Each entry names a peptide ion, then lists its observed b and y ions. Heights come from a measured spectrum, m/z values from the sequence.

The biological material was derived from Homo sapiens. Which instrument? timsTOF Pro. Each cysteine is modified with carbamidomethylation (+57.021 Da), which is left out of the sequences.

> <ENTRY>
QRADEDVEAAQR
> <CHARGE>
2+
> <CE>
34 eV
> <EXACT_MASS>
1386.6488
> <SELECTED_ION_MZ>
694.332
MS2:
Masse 285.167, Int. 6987 "b2+"; Masse 471.231, Int. 9999 "b4+"; Masse 600.274, Int. 5190 "b5+"; Masse 673.363, Int. 1346 "y6+"; Masse 715.301, Int. 4423 "b6+"; Masse 788.390, Int. 5449 "y7+";
Masse 917.432, Int. 4807 "y8+"; Masse 943.412, Int. 5258 "b8+"; Masse 1032.459, Int. 3654 "y9+"
END

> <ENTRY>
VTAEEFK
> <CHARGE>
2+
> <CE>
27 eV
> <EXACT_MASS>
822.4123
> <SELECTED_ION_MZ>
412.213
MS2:
Masse 294.181, Int. 9999 "y2+"; Masse 423.224, Int. 4834 "y3+"; Masse 552.266, Int. 2333 "y4+"; Masse 623.304, Int. 6279 "y5+"; Masse 724.351, Int. 7109 "y6+"
END

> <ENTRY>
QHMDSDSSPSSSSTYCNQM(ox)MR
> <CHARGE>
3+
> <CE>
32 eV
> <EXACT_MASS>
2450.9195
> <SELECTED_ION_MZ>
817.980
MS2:
Masse 493.188, Int. 9745 "b9++"; Masse 580.220, Int. 6865 "b11++"; Masse 581.253, Int. 6269 "y4+"; Masse 623.736, Int. 9066 "b12++"; Masse 695.296, Int. 3813 "y5+"; Masse 717.776, Int. 9999 "b14++";
Masse 855.327, Int. 5082 "y6+"; Masse 888.315, Int. 7963 "b8+"; Masse 1073.891, Int. 9828 "b19++"; Masse 1159.432, Int. 5336 "b11+"; Masse 1206.470, Int. 4406 "y9+"
END

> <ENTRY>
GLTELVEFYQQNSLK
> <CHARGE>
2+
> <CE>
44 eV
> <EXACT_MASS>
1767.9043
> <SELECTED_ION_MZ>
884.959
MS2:
Masse 401.203, Int. 9999 "b4+"; Masse 461.272, Int. 3879 "y4+"; Masse 514.287, Int. 7577 "b5+"; Masse 613.356, Int. 3635 "b6+"; Masse 717.389, Int. 4423 "y6+"; Masse 742.398, Int. 6850 "b7+";
Masse 880.452, Int. 4121 "y7+"; Masse 889.467, Int. 7817 "b8+"; Masse 1027.521, Int. 3696 "y8+"; Masse 1052.530, Int. 3757 "b9+"; Masse 1156.563, Int. 3635 "y9+"; Masse 1255.632, Int. 6967 "y10+";
Masse 1308.647, Int. 3213 "b11+"; Masse 1368.716, Int. 3454 "y11+"
END

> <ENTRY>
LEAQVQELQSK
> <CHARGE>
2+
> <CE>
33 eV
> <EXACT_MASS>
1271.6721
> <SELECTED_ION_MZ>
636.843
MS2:
Masse 234.145, Int. 3318 "y2+"; Masse 314.171, Int. 6220 "b3+"; Masse 362.203, Int. 2673 "y3+"; Masse 442.230, Int. 2766 "b4+"; Masse 475.287, Int. 7280 "y4+"; Masse 541.298, Int. 4101 "b5+";
Masse 604.330, Int. 5297 "y5+"; Masse 669.357, Int. 3733 "b6+"; Masse 732.389, Int. 6591 "y6+"; Masse 798.399, Int. 2258 "b7+"; Masse 831.457, Int. 9999 "y7+"; Masse 911.483, Int. 2027 "b8+";
Masse 959.516, Int. 2856 "y8+"; Masse 1030.553, Int. 3825 "y9+"; Masse 1039.542, Int. 2258 "b9+"; Masse 1126.574, Int. 2027 "b10+"; Masse 1159.595, Int. 2766 "y10+"
END